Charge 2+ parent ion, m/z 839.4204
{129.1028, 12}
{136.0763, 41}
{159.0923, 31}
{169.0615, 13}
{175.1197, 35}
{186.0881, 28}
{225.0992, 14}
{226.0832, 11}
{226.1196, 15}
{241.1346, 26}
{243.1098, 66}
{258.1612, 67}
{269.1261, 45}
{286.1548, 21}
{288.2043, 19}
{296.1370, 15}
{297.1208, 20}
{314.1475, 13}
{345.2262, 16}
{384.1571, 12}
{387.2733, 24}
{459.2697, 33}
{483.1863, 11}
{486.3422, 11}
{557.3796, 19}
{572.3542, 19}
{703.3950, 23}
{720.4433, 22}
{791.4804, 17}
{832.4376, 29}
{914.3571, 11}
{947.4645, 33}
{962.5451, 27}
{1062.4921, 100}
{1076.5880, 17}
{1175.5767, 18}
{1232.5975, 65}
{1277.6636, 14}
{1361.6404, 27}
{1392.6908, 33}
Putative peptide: WVDSNNGNAYAVVLR 99%
Modified residues: none | Monoisotopic mass: 1676.8271 Da | Mass error: -0.5 ppm | Cleavages seen: 11 of 14 | Measured neutral mass: 1676.826 Da | Stretches of unproven order: W1-V2, S4-N5, G7-N8
Assignments: 136.0763 (Y immonium), 159.0923 (W immonium), 175.1197 (y1), 258.1612 (a2), 286.1548 (b2), 288.2043 (y2), 387.2733 (y3), 486.3422 (y4), 557.3796 (y5), 720.4433 (y6), 791.4804 (y7), 962.5451 (y9), 1076.5880 (y10), 1277.6636 (y12), 1392.6908 (y13)
Another precursor seems to contribute: ANGAEGIDDEMINGIR (2+, m/z 837.89): 186.0881 (b2), 243.1098 (b3), 314.1475 (b4), 345.2262 (y3), 459.2697 (y4), 572.3542 (y5), 703.3950 (y6), 832.4376 (y7), 947.4645 (y8), 1062.4921 (y9), 1175.5767 (y10), 1232.5975 (y11), 1361.6404 (y12)

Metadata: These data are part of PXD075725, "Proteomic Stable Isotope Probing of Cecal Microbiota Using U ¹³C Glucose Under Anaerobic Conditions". Sample details: organism: mouse cecal microbiota; treatment: 100% U-13C glucose labelling; medium: deoxygenated M9 medium with 0.3 g/L sodium thioglycolate; setting: anaerobic incubation. The peptides result from digestion with trypsin. Setup: Orbitrap Fusion Lumos, HCD.